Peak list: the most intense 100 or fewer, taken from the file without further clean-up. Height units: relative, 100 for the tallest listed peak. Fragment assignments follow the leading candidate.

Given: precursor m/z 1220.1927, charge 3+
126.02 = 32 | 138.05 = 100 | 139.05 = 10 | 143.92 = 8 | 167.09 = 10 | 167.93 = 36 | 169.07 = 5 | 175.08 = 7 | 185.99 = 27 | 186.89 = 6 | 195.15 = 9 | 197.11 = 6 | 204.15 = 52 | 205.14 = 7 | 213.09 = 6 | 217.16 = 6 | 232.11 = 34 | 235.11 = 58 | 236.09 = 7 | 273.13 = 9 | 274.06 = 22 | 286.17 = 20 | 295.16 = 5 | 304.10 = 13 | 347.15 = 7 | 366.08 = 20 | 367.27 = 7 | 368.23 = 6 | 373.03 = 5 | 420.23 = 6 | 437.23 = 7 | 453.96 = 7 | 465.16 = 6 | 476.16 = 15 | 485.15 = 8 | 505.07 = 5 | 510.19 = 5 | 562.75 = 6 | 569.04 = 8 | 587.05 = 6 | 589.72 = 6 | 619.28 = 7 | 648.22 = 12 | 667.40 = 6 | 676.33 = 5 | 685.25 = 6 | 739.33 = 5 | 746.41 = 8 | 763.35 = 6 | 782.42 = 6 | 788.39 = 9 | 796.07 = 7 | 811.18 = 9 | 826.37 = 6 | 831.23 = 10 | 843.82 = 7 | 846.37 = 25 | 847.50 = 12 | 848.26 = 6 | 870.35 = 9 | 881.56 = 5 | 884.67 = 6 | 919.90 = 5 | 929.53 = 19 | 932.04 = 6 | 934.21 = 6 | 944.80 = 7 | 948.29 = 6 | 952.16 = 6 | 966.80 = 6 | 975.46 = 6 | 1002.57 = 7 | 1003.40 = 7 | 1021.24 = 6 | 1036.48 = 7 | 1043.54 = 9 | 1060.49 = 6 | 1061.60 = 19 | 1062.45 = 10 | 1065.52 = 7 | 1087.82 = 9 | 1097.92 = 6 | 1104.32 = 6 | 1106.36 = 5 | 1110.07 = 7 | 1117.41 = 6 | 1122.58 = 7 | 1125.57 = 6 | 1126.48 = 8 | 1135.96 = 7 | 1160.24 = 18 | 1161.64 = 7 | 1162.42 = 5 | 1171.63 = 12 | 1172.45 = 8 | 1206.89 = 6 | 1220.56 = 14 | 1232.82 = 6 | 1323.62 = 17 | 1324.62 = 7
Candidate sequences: not identified
Precursor neutral mass: 3657.556 Da

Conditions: Sample organism: Mus musculus. The instrument used was Orbitrap Fusion Lumos. Fragment m/z values are accurate only to about 0.5.